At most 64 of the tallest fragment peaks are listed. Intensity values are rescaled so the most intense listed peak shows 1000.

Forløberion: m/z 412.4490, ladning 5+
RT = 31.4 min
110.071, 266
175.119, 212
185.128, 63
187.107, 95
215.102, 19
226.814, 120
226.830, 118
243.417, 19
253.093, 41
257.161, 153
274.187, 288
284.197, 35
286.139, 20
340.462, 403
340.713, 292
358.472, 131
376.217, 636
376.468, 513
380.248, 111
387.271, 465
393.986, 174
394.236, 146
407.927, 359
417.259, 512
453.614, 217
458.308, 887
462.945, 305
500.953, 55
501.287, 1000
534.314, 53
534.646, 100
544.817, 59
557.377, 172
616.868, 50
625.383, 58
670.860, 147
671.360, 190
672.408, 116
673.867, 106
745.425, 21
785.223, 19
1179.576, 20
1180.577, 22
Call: (tmtpro)-RK(tmtpro)NNQHDVAIVR
How sure: 99%
Molecular formula: C76[13C]14H154N26[15N]4O24
Calculated mass: 2057.2103 Da
Precursor error: -0.8 ppm
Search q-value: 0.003
Explained peaks: 110.071 imm(H) | 175.119 y1 | 185.128 internal-AI | 187.107 internal-DV-CO | 215.102 internal-DV | 253.093 internal-HD | 257.161 y2-NH3 | 274.187 y2 | 284.197 internal-VAI | 286.139 internal-DVA | 387.271 y3 | 417.259 b5^3+ | 458.308 y4 | 462.945 b6^3+ | 501.287 b7^3+ | 534.314 b8^3+ | 534.646 b8^3+ isotope | 557.377 y5 | 616.868 b5-NH3^2+ | 625.383 b5^2+ | 672.408 y6

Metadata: The digestion used trypsin. Instrument: Orbitrap Fusion Lumos.